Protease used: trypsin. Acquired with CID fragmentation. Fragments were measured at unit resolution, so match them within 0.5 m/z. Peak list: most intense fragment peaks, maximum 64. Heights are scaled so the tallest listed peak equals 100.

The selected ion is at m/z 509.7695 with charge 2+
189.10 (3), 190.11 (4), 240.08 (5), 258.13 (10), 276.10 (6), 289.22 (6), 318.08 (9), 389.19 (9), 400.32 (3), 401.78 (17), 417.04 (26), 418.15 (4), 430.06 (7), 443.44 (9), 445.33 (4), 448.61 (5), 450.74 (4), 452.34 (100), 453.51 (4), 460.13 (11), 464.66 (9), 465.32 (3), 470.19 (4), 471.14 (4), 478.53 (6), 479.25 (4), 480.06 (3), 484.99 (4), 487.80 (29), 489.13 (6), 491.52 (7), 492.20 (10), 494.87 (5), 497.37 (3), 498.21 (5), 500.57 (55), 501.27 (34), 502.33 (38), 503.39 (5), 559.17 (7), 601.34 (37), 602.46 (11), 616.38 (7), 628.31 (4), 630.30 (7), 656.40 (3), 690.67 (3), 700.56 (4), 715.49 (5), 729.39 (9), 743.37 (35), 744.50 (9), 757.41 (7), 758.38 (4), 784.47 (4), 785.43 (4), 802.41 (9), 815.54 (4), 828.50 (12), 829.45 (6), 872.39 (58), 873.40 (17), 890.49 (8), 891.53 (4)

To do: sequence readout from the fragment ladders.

Precursor at m/z 509.7695 and 2+, hence neutral mass 1017.524 Da.

y ladder, read from the C-terminal end, beginning with water plus a proton (19.018):
y2 276.10: +257.08 = a gap that could be A + W, or C(+57.02) + P, or E + K/Q, or R + T
y3 389.19: +113.09 = L/I
y4 460.13: +70.94 = A
y5 616.38: +156.25 = R
y6 802.41: +186.03 = W
Intact peptide (MH+) less the final y ion: 216.12 = a gap that could be D + T, or E + S

b ions, from the N-terminus, starting at a proton (1.007):
b ion 559.17: +558.16 = a gap that this step does not resolve
b ion 630.30: +71.13 = A
b ion 743.37: +113.07 = L/I
b ion 872.39: +129.02 = E
(MH+ - H2O) less the final b ion: 128.13 = K/Q

So far the sequence reads (216.12 Da)WRALE(K/Q), with masses in place of the unread parts. L is written for L/I.

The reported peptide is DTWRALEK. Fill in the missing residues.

216.12 Da is DT, whose residues add up to 216.075.
Whole peptide: calculated 1017.524 Da, measured 1017.524.

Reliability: very strong, 99%
Assignments: 452.34 (y7^2), 872.39 (b7), 500.57 (precursor-H2O^2), 743.37 (b6), 873.40 (b7 isotope), 401.78 (y6^2), 460.13 (y4), 258.13 (y2-H2O), 443.44 (y7-H2O^2), 744.50 (b6 isotope), 389.19 (y3), 802.41 (y6), 559.17 (b4), 616.38 (y5), 630.30 (b5), 276.10 (y2), 785.43 (y6-NH3), 784.47 (y6-H2O), 189.10 (a2)